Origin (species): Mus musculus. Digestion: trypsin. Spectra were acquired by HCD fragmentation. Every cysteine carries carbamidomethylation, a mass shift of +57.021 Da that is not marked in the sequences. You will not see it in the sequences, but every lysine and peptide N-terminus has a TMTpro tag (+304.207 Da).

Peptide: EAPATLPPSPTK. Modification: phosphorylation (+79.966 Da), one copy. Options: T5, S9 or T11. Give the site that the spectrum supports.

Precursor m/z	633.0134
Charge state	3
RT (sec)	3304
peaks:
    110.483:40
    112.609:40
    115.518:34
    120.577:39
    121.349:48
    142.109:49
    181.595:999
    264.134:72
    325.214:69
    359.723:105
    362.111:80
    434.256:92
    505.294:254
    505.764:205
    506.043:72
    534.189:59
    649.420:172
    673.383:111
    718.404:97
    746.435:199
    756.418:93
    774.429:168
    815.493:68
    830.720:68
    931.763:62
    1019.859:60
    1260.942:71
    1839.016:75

Evidence: y3++ at 325.214 and y3 at 649.420. Fits S9. Does not fit T11. y6++ at 505.764 and b5 at 774.429 can be matched with the modification on S9, but not with it on T5. It sits on S9: EAPATLPPS[Phospho]PTK.

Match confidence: very strong, 99%
Annotated peaks: y3++ (325.214) | y4-H3PO4++ (359.723) | int. PPS[Phospho] (362.111) | b1 (434.256) | b2 (505.294) | y6++ (505.764) | y3 (649.420) | b4 (673.383) | a5 (746.435) | b5-H2O (756.418) | b5 (774.429) | y5-H3PO4 (815.493)